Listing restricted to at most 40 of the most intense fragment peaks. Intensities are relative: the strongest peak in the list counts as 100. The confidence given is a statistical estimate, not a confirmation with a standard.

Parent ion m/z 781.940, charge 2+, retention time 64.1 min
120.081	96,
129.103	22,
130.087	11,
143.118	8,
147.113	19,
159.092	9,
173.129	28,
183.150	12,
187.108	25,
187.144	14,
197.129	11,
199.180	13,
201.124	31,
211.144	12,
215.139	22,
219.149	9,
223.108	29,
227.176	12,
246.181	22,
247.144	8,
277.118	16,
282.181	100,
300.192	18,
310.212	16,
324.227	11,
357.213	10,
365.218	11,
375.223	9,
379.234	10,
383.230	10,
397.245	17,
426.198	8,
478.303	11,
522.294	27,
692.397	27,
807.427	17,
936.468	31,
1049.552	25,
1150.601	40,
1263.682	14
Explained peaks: 120.08 -> F immonium | 129.10 -> y(1)-H2O | 130.09 -> y(1)-NH3 | 147.11 -> y(1) | 173.13 -> int. SI-CO | 187.11 -> b(2) | 187.14 -> int. LT-CO | 197.13 -> int. LT-H2O | 199.18 -> int. IL-CO | 201.12 -> int. SI | 215.14 -> int. LT | 227.18 -> int. IL | 246.18 -> y(2) | 277.12 -> int. FE | 282.18 -> b(3)-H2O | 300.19 -> b(3) | 357.21 -> y(3)-H2O | 375.22 -> y(3) | 522.29 -> y(4) | 692.40 -> y(6) | 807.43 -> y(7) | 936.47 -> y(8) | 1049.55 -> y(9) | 1150.60 -> y(10) | 1263.68 -> y(11)
Candidate sequences: {"VSILTIEDGIFEVK": 0.99}
Mods: none
Formula: C72H119N15O23
Monoisotopic mass: 1561.8603 Da
Share of listed intensity explained: 78%
Cleavages seen: 11 of 13
Neutral mass: 1561.865 Da

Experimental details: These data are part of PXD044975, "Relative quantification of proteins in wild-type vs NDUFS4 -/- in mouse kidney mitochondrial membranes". The biological source of the sample is Mus musculus. The sample: material: kidney mitochondrial membranes; genotype: Ndufs4 knockout (-/-); health: Leigh syndrome model; time: age 4-5 weeks. The proteins underwent trypsin digestion. The fragmentation method was HCD, and the measurements were made on Q Exactive HF.